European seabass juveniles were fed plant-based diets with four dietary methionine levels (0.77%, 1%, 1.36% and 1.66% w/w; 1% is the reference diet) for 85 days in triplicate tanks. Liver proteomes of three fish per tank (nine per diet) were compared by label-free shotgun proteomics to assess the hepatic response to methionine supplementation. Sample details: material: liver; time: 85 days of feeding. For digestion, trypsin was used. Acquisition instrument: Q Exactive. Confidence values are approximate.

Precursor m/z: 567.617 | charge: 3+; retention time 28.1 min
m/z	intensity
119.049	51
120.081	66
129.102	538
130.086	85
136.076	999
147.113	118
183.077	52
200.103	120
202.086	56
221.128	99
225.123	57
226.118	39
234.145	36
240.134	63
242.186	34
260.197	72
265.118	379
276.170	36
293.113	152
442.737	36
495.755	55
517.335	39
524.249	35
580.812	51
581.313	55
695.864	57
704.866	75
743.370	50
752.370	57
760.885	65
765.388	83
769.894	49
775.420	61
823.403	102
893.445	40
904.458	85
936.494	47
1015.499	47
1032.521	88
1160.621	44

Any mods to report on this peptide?
No, none.

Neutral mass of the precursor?
1699.829 Da, from (m/z − 1.00728) × 3.

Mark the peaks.
147.113 is y1, 260.197 is y2, 517.335 is y4, 775.420 is y6, 904.458 is y7, 1032.521 is y8, 1160.621 is y9, 580.812 is y9 2+, 704.866 is y11 2+, 293.113 is b2, 129.102 is y1-H2O, 130.086 is y1-NH3, 242.186 is y2-H2O, 1015.499 is y8-NH3, 695.864 is y11-H2O 2+, 265.118 is a2, 276.170 is internal FK, 120.081 is F immonium, 136.076 is Y immonium, 581.313 is y9 2+ 13C

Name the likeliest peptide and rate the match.
YETFKQEEEEKLK
Match confidence: 0.99
Competing matches: n/a

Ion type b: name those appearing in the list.
b2.